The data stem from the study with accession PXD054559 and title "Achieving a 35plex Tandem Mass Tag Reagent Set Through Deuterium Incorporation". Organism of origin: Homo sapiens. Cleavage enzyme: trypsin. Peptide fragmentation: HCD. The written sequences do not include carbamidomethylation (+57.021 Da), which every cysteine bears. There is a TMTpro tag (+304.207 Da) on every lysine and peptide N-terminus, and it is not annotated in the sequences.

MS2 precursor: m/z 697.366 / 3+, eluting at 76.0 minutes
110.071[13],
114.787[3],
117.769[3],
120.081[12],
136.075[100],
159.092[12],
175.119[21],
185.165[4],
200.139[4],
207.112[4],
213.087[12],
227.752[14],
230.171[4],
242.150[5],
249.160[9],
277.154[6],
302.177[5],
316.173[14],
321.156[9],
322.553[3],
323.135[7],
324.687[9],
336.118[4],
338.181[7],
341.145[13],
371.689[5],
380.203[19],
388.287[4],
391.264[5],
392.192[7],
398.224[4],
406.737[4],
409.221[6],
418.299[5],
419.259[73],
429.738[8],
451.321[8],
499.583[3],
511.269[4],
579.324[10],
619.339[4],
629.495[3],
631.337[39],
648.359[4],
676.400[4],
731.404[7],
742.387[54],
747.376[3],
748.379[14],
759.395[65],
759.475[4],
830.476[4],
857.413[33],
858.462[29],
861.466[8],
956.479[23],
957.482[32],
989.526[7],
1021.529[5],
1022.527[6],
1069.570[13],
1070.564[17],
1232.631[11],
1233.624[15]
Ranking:
#1 NPDQVYLVDYGLAYR (0.99)
Formula: C90[13C]7H145N21[15N]2O28; Matched intensity: 67%; Backbone bonds with an ion: 12 of 14; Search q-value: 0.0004; From protein: Serine/threonine-protein kinase VRK1 (VRK1, Q99986); Protein positions: 189-203; Measured neutral mass: 2089.076 Da
Peak identities: 175.119 y1; 338.181 y2; 409.221 y3; 579.324 y5; 742.387 y6; 857.413 y7; 956.479 y8; 1069.570 y9; 1232.631 y10; 419.259 b1; 631.337 b3; 759.395 b4; 858.462 b5; 1021.529 b6; 321.156 y2-NH3; 392.192 y3-NH3; 391.264 a1; 731.404 a4; 213.087 internal-PD; 242.150 internal-GLA; 249.160 internal-YL-CO; 277.154 internal-YL; 336.118 internal-DYG; 341.145 internal-PDQ; 136.075 Y immonium; 1233.624 y10 isotope